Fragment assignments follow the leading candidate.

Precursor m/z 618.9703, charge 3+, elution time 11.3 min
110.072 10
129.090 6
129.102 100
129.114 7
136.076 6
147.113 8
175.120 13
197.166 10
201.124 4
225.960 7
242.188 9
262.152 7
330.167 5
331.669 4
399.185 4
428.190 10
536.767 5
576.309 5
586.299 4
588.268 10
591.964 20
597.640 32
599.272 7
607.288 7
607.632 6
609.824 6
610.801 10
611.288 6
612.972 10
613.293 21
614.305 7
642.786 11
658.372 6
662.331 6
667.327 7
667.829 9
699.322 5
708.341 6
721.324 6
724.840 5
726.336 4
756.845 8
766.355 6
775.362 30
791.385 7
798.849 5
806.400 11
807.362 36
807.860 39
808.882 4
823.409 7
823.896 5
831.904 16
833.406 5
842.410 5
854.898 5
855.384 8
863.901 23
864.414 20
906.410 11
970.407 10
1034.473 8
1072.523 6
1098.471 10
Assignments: 147.113: y(1) +K, 726.336: y(5), 855.384: y(6) +E, 428.190: y(6)^2, 970.407: y(7) +D, 1098.471: y(8) +Q, 599.272: y(9)^2 +V, 642.786: y(10)^2 +S, 699.322: y(11)^2 +L, 756.845: y(12)^2 +D, 807.362: y(13)^2 +T, 863.901: y(14)^2 +L, 242.188: b(2) +KL, 658.372: b(6), 854.898: b(14)^2, 129.102: y(1)-H2O, 662.331: y(5)-CH4SO, 906.410: y(7)-CH4SO, 667.327: y(11)-CH4SO^2, 724.840: y(12)-CH4SO^2, 775.362: y(13)-CH4SO^2, 798.849: y(13)-NH3^2, 831.904: y(14)-CH4SO^2, 597.640: parent-CH4SO^3, 612.972: parent-H2O^3, 613.293: parent-NH3^3, 330.167: internal LTD, 129.114: imm R, 667.829: y(11)-CH4SO^2 iso1, 807.860: y(13)^2 iso1
Candidates, best first:
  KLTDLSVQDEEM[+15.9949]M[+15.9949]RK - 99%
Bond coverage: 11 of 14 | Residues the ladder does not order: E11-R14

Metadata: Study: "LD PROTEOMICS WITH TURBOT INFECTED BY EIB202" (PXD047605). The sample material stems from Scophthalmus maximus. enzyme=trypsin. The peptide ions were fragmented by HCD; the mass spectrometer was Q Exactive HF.